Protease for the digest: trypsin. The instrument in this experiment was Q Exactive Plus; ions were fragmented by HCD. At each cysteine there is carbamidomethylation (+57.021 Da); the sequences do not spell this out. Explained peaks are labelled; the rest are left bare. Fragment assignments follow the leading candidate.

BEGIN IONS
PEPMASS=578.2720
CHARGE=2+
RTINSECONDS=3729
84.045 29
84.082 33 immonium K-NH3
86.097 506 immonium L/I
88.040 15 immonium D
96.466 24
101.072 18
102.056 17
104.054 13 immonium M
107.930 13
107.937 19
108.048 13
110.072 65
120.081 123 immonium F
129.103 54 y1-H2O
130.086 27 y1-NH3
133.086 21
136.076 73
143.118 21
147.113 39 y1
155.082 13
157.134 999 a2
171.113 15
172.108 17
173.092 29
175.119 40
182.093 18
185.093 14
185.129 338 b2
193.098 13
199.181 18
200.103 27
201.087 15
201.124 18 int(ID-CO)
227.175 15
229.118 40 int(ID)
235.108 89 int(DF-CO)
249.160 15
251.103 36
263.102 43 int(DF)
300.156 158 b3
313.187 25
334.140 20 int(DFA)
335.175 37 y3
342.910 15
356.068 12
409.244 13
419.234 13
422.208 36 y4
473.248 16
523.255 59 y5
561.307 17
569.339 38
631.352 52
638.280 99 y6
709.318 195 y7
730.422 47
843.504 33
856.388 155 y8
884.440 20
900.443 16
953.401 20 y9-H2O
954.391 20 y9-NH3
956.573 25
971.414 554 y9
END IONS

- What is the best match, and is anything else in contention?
  AIDFADTSGMK
Confidence in the match: near certain
Apparently also in the isolation window: QAILVSAVQAR (2+), giving y1 = 175.119, b2 = 200.103, b3 = 313.187, y6 = 631.352, y7 = 730.422, y8 = 843.504